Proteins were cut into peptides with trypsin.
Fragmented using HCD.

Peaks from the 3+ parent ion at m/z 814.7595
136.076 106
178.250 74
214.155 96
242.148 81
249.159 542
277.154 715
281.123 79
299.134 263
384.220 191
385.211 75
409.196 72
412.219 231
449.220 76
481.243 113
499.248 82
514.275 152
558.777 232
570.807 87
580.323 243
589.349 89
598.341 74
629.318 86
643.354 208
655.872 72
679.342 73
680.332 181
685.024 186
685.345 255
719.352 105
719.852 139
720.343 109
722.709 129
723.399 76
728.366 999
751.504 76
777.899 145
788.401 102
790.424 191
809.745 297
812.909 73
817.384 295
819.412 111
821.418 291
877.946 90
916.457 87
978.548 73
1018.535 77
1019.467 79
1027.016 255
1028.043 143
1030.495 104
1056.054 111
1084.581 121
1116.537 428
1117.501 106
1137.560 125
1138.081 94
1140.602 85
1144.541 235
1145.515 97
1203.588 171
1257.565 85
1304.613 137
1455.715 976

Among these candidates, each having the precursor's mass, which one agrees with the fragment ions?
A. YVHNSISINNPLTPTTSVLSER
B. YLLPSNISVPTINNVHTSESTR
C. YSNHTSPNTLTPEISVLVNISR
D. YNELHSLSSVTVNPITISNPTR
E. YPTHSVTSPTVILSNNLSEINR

B, peptide YLLPSNISVPTINNVHTSESTR. b and y ions that find a matching peak: 0 for A, 14 for B, 0 for C, 0 for D and 0 for E.

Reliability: 99%
Fragment assignments:
728.366 y13²⁺
1455.715 y13
277.154 b2
249.159 a2
817.384 y7
821.418 y15²⁺
299.134 int(PSN)
1027.016 y19²⁺
1144.541 y10
412.219 int(LPSN)
680.332 y6
777.899 y14²⁺
719.852 y13-NH3²⁺
722.709 y20³⁺
136.076 imm Y
719.352 y13-H2O²⁺
1030.495 y9
877.946 y16²⁺
916.457 y8
629.318 y11²⁺
281.123 int(PSN-H2O)
385.211 int(SVPT)
812.909 y15-NH3²⁺
409.196 y7²⁺